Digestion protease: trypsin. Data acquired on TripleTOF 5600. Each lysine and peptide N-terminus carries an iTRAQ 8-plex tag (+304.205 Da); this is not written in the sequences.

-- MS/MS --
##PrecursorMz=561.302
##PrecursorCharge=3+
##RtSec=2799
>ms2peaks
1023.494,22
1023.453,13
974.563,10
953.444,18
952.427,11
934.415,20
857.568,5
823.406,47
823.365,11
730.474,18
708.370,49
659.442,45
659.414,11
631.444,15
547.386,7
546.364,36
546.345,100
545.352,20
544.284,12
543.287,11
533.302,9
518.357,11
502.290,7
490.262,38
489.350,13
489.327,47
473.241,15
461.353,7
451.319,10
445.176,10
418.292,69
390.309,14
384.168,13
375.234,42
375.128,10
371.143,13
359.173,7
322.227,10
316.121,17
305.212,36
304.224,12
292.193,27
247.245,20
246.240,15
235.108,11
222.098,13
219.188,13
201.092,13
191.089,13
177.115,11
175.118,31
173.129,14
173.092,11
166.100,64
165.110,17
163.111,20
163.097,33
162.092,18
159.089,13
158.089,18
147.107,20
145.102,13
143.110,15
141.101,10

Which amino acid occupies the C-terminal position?
Arginine, symbol R.

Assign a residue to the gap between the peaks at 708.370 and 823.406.
Spacing 115.036 -> aspartate (D), residue mass 115.027.

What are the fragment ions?
b1	418.292
y6	708.370
b2	489.327
y7	823.406
b4	659.442
y3	375.234
y4	490.262
intact tag	305.212
b3	546.364
y1	175.118
y9	1023.494
y8-H2O	934.415
b5	730.474
y4-NH3	473.241
a4	631.444
a1	390.309
y5-H2O	543.287
a3	518.357
y8	952.427
b7	974.563

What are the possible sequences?
LAGIAEDFADSLR 99%

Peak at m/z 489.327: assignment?
Identity of m/z 489.327: b2 - the first 2 residues (LA), charge 1+.

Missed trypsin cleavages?
None were missed.

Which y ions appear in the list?
y1, y3, y4, y6, y7, y8 and y9.